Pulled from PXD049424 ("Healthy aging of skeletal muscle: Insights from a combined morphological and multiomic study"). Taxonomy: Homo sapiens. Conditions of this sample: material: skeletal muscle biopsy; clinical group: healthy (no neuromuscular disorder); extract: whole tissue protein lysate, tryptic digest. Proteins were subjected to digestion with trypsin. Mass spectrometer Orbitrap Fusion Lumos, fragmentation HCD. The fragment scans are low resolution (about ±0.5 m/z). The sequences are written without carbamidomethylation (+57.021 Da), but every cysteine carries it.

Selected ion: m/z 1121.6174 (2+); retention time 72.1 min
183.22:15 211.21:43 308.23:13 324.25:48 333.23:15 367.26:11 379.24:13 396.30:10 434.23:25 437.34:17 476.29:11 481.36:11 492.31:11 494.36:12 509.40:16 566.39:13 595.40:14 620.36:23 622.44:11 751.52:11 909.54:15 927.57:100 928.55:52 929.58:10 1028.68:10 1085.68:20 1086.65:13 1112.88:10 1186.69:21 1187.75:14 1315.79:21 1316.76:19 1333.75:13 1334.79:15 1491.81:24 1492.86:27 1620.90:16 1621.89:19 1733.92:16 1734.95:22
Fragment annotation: y2 = 333.23, b4-NH3 = 379.24, b4 = 396.30, y3 = 434.23, a5 = 481.36, b5-NH3 = 492.31, b5 = 509.40, y5 = 620.36, b6 = 622.44, b7 = 751.52, b9 = 909.54, y8 = 927.57, y8 iso1 = 928.55, y9 = 1028.68, y10 = 1085.68, y10 iso1 = 1086.65, prec-H2O++ = 1112.88, y11 = 1186.69, y11 iso1 = 1187.75, b13 = 1315.79, y12 = 1333.75, y14 = 1491.81, b15-NH3 = 1492.86, y15 = 1620.90, y15 iso1 = 1621.89, y16 = 1733.92
Proposed peptides:
1. GKPLILEGTFTGTPPISVTWK 90%
Modifications: none; Chemical formula: C106H168N24O29; Calculated monoisotopic mass: 2241.2409 Da; Precursor mass error: -9.2 ppm; Matched intensity: 67%; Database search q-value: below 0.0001; From protein: Titin (TTN, Q8WZ42); Position in protein: 8809-8829; Organism: Homo sapiens; Order not fixed by the main ion series: G1-L4, G8-T9, P14-I16, S17-V18, W20-K21